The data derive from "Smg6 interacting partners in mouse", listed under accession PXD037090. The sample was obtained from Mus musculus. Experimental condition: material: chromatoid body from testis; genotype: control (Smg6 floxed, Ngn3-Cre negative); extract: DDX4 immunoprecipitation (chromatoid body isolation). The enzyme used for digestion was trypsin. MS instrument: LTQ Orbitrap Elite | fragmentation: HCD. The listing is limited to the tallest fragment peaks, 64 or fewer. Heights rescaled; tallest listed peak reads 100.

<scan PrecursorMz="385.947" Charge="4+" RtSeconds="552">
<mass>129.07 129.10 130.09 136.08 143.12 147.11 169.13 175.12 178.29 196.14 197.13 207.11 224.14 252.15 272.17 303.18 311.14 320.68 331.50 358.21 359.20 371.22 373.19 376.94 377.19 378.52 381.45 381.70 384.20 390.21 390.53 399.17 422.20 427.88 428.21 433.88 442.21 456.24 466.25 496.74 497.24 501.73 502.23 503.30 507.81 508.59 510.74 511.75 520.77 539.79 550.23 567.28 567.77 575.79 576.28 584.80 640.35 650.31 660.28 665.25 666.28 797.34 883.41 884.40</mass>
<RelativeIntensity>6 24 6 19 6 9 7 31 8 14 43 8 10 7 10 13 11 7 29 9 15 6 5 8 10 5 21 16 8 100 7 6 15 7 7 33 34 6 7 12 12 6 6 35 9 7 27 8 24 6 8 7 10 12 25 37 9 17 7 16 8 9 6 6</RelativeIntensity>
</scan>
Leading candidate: QLMQERDHLSQR
Assignment confidence: almost certain, 99%
Modifications: none
Theoretical neutral mass: 1539.7576 Da
Intensity explained: 54%
Bonds covered: 9 of 11
Protein's organism: Mus musculus
Observed mass: 1539.759 Da
Order not shown by the fragments: Q1-L2, R6-D7
Fragment ions:
y1	175.12
b2-18	224.14
y4^2	252.15
y2	303.18
y5^2	320.68
p-18^4	381.45
p-18^4 isotope	381.70
y3	390.21
y10^3	433.88
b7-18^2	442.21
y7^2	456.24
internal LMQE	502.23
y4	503.30
b8-18^2	510.74
y8^2	520.77
b9-18^2	567.28
b9-17^2	567.77
y9-18^2	575.79
b9^2	576.28
y9^2	584.80
y5	640.35
y10^2	650.31
b7-18	883.41
b7-17	884.40